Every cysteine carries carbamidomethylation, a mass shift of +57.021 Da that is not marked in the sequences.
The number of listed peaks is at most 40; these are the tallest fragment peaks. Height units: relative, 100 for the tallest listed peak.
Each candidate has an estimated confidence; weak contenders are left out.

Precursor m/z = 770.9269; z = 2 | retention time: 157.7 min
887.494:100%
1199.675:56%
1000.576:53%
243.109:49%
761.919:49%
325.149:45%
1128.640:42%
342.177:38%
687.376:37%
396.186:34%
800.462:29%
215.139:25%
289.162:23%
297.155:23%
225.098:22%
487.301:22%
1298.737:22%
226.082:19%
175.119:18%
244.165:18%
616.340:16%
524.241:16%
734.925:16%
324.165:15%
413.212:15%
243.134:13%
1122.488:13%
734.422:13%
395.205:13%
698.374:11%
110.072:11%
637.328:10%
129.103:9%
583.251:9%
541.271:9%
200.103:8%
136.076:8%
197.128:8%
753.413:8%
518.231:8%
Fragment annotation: {"175.12": "y(1)", "200.10": "int. AQ", "225.10": "b(2)-H2O", "226.08": "b(2)-NH3", "243.11": "b(2)", "324.17": "b(3)-H2O", "325.15": "b(3)-NH3", "342.18": "b(3)", "395.21": "b(4)-H2O", "396.19": "b(4)-NH3", "413.21": "b(4)", "487.30": "y(4)", "524.24": "b(5)-NH3", "541.27": "b(5)", "616.34": "y(5)", "637.33": "b(6)-NH3", "687.38": "y(6)", "698.37": "y(13)-NH3++", "761.92": "p-H2O++", "800.46": "y(7)", "887.49": "y(8)", "1000.58": "y(9)", "1128.64": "y(10)", "1199.68": "y(11)", "1298.74": "y(12)"}
Sequences that fit:
- QNVAQLSLAEAQLR, probability 99%
Modifications: none | Molecular formula: C65H113N21O22 | Mass error: +1.5 ppm | Bond coverage: 10 of 13 | Organism: Homo sapiens | Neutral mass: 1539.839 Da

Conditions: The specimen is from Homo sapiens. Conditions of this sample: material: peripheral blood mononuclear cell nuclear extract; treatment: none (nuclear proteome); extract: nuclear extract, FASP digest; method: label-free, UPS2 spike-in. The data were collected using HCD fragmentation.